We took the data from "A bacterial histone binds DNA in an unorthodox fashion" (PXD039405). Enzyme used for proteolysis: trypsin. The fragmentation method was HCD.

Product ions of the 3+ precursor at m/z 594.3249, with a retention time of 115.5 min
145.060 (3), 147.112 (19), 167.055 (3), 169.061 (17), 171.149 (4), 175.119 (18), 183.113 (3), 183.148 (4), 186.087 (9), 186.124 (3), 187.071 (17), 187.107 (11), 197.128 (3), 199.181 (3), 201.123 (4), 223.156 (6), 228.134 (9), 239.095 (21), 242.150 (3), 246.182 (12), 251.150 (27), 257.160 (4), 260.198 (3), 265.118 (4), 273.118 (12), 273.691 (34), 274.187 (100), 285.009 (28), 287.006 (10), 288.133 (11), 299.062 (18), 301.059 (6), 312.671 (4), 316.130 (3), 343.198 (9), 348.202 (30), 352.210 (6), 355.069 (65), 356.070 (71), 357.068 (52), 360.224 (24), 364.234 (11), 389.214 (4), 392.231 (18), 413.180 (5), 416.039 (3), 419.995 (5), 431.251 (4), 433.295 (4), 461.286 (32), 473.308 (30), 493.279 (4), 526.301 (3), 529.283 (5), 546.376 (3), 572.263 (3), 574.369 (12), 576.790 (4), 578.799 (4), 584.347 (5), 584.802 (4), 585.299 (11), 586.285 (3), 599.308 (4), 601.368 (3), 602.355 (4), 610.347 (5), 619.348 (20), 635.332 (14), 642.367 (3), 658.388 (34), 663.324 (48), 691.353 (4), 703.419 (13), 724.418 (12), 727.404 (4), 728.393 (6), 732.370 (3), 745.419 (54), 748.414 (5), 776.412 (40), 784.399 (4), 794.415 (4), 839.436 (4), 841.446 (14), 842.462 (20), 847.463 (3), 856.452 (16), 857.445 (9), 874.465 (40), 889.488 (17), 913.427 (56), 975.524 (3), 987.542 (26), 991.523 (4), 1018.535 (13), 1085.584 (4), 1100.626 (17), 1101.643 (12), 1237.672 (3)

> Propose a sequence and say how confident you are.
EGFPLHLIESGQLNVK (confidence 99%)

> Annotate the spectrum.
y1 147.112, b2-H2O 169.061, b2 187.071, y2 246.182, internal-SGQ 273.118, b3-H2O 316.130, y3-NH3 343.198, internal-PLH 348.202, y3 360.224, internal-LHL 364.234, b4-H2O 413.180, internal-PLHL 461.286, y4 473.308, internal-HLIE 493.279, internal-PLHLI 574.369, y5-NH3 584.347, y5 601.368, y11-H2O++ 610.347, y11++ 619.348, y6 658.388, b6-H2O 663.324, y13++ 724.418, y7-H2O 727.404, y7-NH3 728.393, y7 745.419, b7-H2O 776.412, b7 794.415, y8-H2O 856.452, y8-NH3 857.445, y8 874.465, b8-H2O 889.488, y9 987.542, b9-H2O 1018.535, y10 1100.626, y11 1237.672

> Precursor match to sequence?
Since the calculated m/z is 594.3246, the error works out to +0.5 ppm.